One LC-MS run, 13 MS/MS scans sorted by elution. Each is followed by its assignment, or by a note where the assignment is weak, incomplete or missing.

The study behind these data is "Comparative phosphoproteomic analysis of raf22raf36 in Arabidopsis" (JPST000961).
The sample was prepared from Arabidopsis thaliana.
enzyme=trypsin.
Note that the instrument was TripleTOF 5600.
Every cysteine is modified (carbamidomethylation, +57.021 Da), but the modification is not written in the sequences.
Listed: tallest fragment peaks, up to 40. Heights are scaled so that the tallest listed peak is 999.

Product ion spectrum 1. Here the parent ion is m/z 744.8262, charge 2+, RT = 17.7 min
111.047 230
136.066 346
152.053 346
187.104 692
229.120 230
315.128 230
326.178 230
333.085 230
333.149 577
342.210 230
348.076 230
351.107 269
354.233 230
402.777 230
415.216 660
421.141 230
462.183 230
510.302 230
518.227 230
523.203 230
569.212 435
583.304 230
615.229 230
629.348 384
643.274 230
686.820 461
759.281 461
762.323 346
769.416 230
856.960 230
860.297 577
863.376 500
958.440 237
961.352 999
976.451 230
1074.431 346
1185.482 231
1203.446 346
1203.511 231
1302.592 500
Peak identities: {"y8": 860.297, "y9 +T": 961.352, "y10 +L": 1074.431, "b2 +SV": 187.104, "b4 +VE": 415.216, "b6 +LT": 629.348, "y8-H3PO4": 762.323, "y9-H3PO4": 863.376, "y10-H3PO4": 976.451}
ID: SVVELTTGS(ph)SEDGK
Est. probability: 40%
Lower-ranked matches: SVVELTTGSS(ph)EDGK (prob. 25%); SVVELTT(ph)GSSEDGK (prob. 25%)
The doubt is over which residue is modified.

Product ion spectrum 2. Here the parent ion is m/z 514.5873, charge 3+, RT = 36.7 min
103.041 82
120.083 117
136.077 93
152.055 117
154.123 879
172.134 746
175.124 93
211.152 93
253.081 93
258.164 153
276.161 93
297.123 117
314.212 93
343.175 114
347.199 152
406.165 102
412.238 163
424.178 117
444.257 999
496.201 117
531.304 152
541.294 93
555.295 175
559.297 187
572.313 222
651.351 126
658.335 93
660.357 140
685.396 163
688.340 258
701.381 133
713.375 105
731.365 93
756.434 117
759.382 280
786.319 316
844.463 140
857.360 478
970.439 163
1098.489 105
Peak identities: {"y2 +TR": 276.161, "y3 +A": 347.199, "y4 +P": 444.257, "y5 +Q": 572.313, "y6 +L": 685.396, "y7 +A": 756.434, "b6": 786.319, "b7 +A": 857.360, "b8 +L": 970.439, "b9 +Q": 1098.489, "y5-NH3": 555.295, "b4-H3PO4": 412.238, "b5-H3PO4": 559.297, "b6-H3PO4": 688.340, "b7-H3PO4": 759.382, "immonium F": 120.083}
ID: RVS(ph)SFEALQPATR
Est. probability: 50%
Lower-ranked matches: RVSS(ph)FEALQPATR (prob. 45%)
The doubt is over which residue is modified.

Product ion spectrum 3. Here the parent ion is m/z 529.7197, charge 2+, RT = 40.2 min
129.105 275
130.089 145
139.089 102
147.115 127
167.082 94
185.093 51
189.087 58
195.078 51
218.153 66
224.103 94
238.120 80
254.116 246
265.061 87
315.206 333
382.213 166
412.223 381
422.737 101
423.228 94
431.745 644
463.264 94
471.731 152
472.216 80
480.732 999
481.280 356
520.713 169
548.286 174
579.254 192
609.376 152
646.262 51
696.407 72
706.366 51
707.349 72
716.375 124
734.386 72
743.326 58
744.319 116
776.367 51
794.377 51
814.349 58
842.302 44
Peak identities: {"y1 +K": 147.115, "y2 +A": 218.153, "y3 +P": 315.206, "y5 +PS(ph)": 579.254, "y6 +K": 707.349, "y7 +S": 794.377, "b2 +S(ph)P": 265.061, "y1-H2O": 129.105, "y1-NH3": 130.089, "y5-H3PO4": 481.280, "y6-H3PO4": 609.376, "y7-H3PO4": 696.407, "y7-H2O": 776.367, "b2-H3PO4": 167.082, "b3-H3PO4": 254.116, "b4-H3PO4": 382.213, "b6-H3PO4": 646.262, "b7-H3PO4": 743.326, "b8-H3PO4": 814.349, "precursor-H3PO4++": 480.732, "precursor-H2O++": 520.713, "PS internal": 185.093}
ID: S(ph)PSKPS(ph)PAK
Est. probability: 98%
Formula: C39H69N11O19P2 | Explained intensity: 61% | Cleavages seen: 6 of 8 | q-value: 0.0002 | Residues whose order the peaks leave open: S1-P2, P5-S6

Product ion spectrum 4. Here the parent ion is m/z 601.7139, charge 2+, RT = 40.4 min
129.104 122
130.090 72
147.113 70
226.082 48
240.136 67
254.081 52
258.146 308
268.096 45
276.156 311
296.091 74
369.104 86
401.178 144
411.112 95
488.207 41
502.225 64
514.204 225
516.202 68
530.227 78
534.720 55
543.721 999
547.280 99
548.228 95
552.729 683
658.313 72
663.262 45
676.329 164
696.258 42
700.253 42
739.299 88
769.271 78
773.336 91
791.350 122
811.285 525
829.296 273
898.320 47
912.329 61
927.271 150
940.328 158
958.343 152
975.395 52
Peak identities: {"y1 +K": 147.113, "y2 +E": 276.156, "y4 +RD": 547.280, "y5 +E": 676.329, "y6 +D": 791.350, "b7": 927.271, "y1-H2O": 129.104, "y2-H2O": 258.146, "y5-H2O": 658.313, "y6-H2O": 773.336, "y8-H3PO4": 975.395, "y8-H3PO4++": 488.207, "b7-H3PO4": 829.296, "b8-H3PO4": 958.343, "precursor-H3PO4++": 552.729, "DER internal": 401.178, "DDER internal": 516.202}
ID: (ac)-SS(ph)DDERDEK
Est. probability: 75%
Lower-ranked matches: (ac)-S(ph)SDDERDEK (prob. 20%)
The doubt is over which residue is modified.

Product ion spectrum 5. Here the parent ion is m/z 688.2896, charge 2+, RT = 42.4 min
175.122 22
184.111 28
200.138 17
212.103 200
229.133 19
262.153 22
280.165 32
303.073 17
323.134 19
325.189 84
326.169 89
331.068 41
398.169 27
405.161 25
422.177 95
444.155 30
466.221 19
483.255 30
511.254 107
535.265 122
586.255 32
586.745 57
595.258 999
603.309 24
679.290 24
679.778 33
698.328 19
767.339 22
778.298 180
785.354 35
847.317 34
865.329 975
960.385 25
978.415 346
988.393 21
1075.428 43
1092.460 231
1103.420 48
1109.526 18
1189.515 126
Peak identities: {"y1 +R": 175.122, "y2 +S": 262.153, "y3 +C": 422.177, "y4 +I": 535.265, "y5 +Y(ph)": 778.298, "y6 +S": 865.329, "y7 +I": 978.415, "y8 +N": 1092.460, "y9 +P": 1189.515, "y9++": 595.258, "b4": 398.169, "b5 +I": 511.254, "y3-NH3": 405.161, "y6-H2O": 847.317, "y8-NH3": 1075.428, "y9-H2O++": 586.255, "y9-NH3++": 586.745, "a5": 483.255, "precursor-H2O++": 679.290, "precursor-NH3++": 679.778, "PN internal": 212.103, "SY(ph)-CO internal": 303.073, "PNI internal": 325.189, "SY(ph) internal": 331.068, "ISY(ph) internal": 444.155}
ID: GEPNISY(ph)ICSR
Est. probability: 99%
Formula: C54H87N16O22PS | Explained intensity: 90% | Cleavages seen: 9 of 10 | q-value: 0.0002 | Residues whose order the peaks leave open: G1-E2

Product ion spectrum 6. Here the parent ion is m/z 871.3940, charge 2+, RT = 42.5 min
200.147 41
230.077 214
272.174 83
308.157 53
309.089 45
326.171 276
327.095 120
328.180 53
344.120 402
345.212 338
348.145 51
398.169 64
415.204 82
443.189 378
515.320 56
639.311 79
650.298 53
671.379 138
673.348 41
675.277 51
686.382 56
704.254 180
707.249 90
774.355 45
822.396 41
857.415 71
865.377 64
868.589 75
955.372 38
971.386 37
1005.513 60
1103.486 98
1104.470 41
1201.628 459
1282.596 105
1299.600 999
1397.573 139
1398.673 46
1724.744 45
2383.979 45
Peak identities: {"y3 +PTK": 345.212, "y5 +GI": 515.320, "y7 +GN": 686.382, "y10 +S(ph)YS": 1103.486, "y12 +PV": 1299.600, "y12++": 650.298, "y13 +V": 1398.673, "b2 +DN": 230.077, "b3 +N": 344.120, "b4 +V": 443.189, "b6 +PV": 639.311, "b13": 1397.573, "y12-H3PO4": 1201.628, "b3-NH3": 327.095, "precursor-H3PO4++": 822.396}
ID: DNNVPVS(ph)YSGNGIPTK
Est. probability: 50%
Lower-ranked matches: DNNVPVSYS(ph)GNGIPTK (prob. 35%)
The doubt is over which residue is modified.

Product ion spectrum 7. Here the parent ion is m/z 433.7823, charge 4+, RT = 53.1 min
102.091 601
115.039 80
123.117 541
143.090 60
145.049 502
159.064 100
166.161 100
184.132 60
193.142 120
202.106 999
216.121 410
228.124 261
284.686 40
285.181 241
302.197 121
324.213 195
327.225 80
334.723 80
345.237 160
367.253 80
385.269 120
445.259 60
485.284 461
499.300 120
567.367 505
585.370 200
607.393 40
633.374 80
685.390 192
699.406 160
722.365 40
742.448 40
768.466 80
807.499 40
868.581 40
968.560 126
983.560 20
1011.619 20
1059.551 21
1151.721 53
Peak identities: {"y6++": 385.269, "y8+++ +PL": 327.225, "b6++": 284.686}
ID: IAVARGGQPLRVLLIR
Est. probability: 60%

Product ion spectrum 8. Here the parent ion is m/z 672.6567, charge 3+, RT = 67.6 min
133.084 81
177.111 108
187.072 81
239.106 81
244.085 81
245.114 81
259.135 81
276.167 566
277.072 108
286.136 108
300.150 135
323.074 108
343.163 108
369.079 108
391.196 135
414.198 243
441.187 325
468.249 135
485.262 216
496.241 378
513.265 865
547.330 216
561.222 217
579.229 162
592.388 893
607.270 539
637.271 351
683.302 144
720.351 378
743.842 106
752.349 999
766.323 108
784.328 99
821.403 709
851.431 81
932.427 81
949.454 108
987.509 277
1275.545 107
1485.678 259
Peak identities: {"y2 +TR": 276.167, "y3 +D": 391.196, "y5 +TD": 607.270, "y6 +I": 720.351, "y7 +T": 821.403, "y8 +Q": 949.454, "y13++": 752.349, "b2 +AD": 187.072, "b3 +L": 300.150, "b4 +N": 414.198, "b5 +V": 513.265, "y2-NH3": 259.135, "y8-NH3": 932.427, "y11-H2O": 1275.545, "y13-H2O": 1485.678, "y13-NH3++": 743.842, "b5-NH3": 496.241, "DLN internal": 343.163, "PLDDNQ internal": 683.302}
ID: ADLNVPLDDNQTITDDTR
Est. probability: 99%
Formula: C82H134N24O35 | Explained intensity: 60% | Cleavages seen: 10 of 17 | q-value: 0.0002 | Residues whose order the peaks leave open: A1-D2, P6-N10, T14-D15, T17-R18

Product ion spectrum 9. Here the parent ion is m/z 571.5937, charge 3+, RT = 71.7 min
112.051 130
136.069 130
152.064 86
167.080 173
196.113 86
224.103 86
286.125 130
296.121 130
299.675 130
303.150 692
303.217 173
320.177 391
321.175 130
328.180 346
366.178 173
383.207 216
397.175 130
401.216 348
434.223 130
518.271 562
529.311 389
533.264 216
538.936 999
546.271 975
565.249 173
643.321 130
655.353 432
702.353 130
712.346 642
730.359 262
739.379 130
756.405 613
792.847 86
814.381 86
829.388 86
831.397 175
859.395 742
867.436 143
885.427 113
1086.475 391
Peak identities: {"y2 +RK": 303.217, "y4 +PE": 529.311, "b2 +YR": 320.177, "b4 +PE": 546.271, "b5 +P": 643.321, "b6 +S": 730.359, "b7 +E": 859.395, "y5-H3PO4++": 299.675, "y6-H3PO4": 655.353, "y6-H3PO4++": 328.180, "y7-H3PO4": 756.405, "y8-H3PO4": 885.427, "b2-NH3": 303.150, "b6-H2O": 712.346, "b10-H3PO4": 1086.475, "precursor-H3PO4+++": 538.936, "RPE internal": 383.207}
ID: YRPEPSETGS(ph)PERK
Est. probability: 99%
Formula: C69H110N21O28P | Explained intensity: 68% | Cleavages seen: 7 of 13 | Residues whose order the peaks leave open: Y1-R2, P3-E4, T8-S10, P11-E12, R13-K14

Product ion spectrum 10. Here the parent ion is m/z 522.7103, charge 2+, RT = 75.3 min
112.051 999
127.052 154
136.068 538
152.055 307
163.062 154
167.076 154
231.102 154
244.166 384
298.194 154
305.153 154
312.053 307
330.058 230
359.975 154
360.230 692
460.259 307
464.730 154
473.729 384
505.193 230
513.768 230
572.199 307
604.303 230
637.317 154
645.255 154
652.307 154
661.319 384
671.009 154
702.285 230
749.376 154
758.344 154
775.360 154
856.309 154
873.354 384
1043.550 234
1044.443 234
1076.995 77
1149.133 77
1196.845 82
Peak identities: {"y2 +PK": 244.166, "y5 +SFS(ph)": 645.255, "y6 +G": 702.285, "y8 +NG": 873.354, "y4-H3PO4": 460.259, "y6-H3PO4": 604.303, "y7-H3PO4": 661.319, "y8-H3PO4": 775.360, "y8-NH3": 856.309, "precursor-H3PO4++": 473.729}
ID: GNNGGSFS(ph)PK
Est. probability: 95%
Formula: C40H62N13O18P | Explained intensity: 30% | Cleavages seen: 4 of 9 | Residues whose order the peaks leave open: G1-N2, N3-G4, S6-S8, P9-K10

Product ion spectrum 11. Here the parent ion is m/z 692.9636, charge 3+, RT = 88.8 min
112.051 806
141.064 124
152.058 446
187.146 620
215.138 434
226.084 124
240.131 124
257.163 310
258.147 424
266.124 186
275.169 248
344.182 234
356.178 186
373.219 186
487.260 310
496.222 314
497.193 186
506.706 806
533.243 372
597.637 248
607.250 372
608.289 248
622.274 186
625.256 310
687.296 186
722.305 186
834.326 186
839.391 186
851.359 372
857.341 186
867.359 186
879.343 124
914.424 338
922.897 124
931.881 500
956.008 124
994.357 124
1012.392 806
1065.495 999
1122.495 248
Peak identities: {"y2 +QK": 275.169, "y4 +PD": 487.260, "y9": 1012.392, "y9++": 506.706, "y15++": 867.359, "y16++ +E": 931.881, "b2 +TL": 215.138, "b3 +E": 344.182, "b7": 839.391, "b9 +PE": 1065.495, "b9++": 533.243, "y2-H2O": 257.163, "y2-NH3": 258.147, "y9-H3PO4": 914.424, "a2": 187.146, "precursor-NH3+++": 687.296, "HQ internal": 266.124}
ID: TLETEHQPEPSSSS(ph)PDQK
Est. probability: 45%
Lower-ranked matches: TLETEHQPEPSS(ph)SSPDQK (prob. 20%); TLETEHQPEPSSS(ph)SPDQK (prob. 20%); TLETEHQPEPS(ph)SSSPDQK (prob. 5%)
The doubt is over which residue is modified.

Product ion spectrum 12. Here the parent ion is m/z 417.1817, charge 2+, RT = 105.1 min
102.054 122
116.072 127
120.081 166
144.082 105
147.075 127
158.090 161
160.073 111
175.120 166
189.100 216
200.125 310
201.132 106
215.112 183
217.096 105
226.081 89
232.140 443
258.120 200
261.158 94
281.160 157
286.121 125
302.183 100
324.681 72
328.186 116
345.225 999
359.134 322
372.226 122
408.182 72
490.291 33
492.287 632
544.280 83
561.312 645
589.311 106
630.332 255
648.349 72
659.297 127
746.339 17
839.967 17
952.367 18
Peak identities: {"y1 +R": 175.120, "y2 +G": 232.140, "y3 +I": 345.225, "y4 +F": 492.287, "y5 +S(ph)": 659.297, "y1-NH3": 158.090, "y2-NH3": 215.112, "y5-H3PO4": 561.312, "y5-H3PO4++": 281.160, "y6-H3PO4": 648.349, "y6-H3PO4++": 324.681, "a2": 147.075, "precursor-H2O++": 408.182, "FI internal": 261.158, "immonium F": 120.081}
ID: SSS(ph)FIGR
Est. probability: 45%
Lower-ranked matches: SSS(ph)FLGR (prob. 45%)
Mass alone cannot separate the I and L versions.

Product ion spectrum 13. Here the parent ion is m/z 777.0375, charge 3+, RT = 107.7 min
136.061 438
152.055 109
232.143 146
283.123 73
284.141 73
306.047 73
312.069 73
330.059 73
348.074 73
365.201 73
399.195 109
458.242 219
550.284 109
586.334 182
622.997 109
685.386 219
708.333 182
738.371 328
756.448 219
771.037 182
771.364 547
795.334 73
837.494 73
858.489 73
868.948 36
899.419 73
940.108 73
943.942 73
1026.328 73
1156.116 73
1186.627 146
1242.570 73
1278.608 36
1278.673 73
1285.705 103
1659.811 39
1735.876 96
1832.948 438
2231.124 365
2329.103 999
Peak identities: {"y2 +GR": 232.143, "y4 +PE": 458.242, "y5 +K": 586.334, "y6 +V": 685.386, "y7 +A": 756.448, "y11": 1186.627, "y12 +V": 1285.705, "y16": 1735.876, "y17 +P": 1832.948, "b4-H3PO4": 399.195, "precursor-H2O+++": 771.037, "precursor-NH3+++": 771.364, "precursor": 2329.103}
ID: ESLS(ph)PGQQHVSQNTAVKPEGR
Est. probability: 75%
Lower-ranked matches: ES(ph)LSPGQQHVSQNTAVKPEGR (prob. 15%)
The doubt is over which residue is modified.